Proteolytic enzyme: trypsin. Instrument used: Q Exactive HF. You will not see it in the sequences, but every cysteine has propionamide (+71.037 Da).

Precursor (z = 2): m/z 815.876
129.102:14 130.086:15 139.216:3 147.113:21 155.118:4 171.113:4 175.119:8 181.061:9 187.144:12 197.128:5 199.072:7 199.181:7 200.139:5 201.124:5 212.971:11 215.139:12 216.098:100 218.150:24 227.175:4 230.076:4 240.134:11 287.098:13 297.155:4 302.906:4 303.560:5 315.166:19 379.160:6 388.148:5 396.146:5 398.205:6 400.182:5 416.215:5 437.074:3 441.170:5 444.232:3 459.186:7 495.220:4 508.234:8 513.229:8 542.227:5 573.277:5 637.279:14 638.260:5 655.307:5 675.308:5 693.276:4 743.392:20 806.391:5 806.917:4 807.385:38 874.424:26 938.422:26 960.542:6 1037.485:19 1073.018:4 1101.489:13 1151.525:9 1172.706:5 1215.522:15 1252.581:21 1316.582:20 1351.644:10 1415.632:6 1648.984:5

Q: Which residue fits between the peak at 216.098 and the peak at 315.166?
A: The gap is 99.068, which matches valine (V), residue mass 99.068.

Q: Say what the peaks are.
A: y1 175.119 | y3 508.234 | y4 637.279 | y6 807.385 | y7 938.422 | y8 1101.489 | y9 1215.522 | y10 1316.582 | y11 1415.632 | b2 216.098 | b3 315.166 | b4 416.215 | y3-CH4SO 444.232 | y4-CH4SO 573.277 | y7-CH4SO 874.424 | y8-CH4SO 1037.485 | y9-CH4SO 1151.525 | y10-CH4SO 1252.581 | y11-CH4SO 1351.644 | b2-NH3 199.072 | b3-H2O 297.155 | b4-H2O 398.205 | b5-NH3 513.229 | b6-H2O 675.308 | internal-GI 171.113 | internal-VT 201.124 | internal-TNY 379.160

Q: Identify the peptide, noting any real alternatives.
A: SQVTNYMGIEWM(ox)R 90%

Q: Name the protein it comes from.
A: Glycine amidinotransferase, mitochondrial (GATM, Q2HJ74), residues 270 to 282 (not unique: other genes encoding it, 1).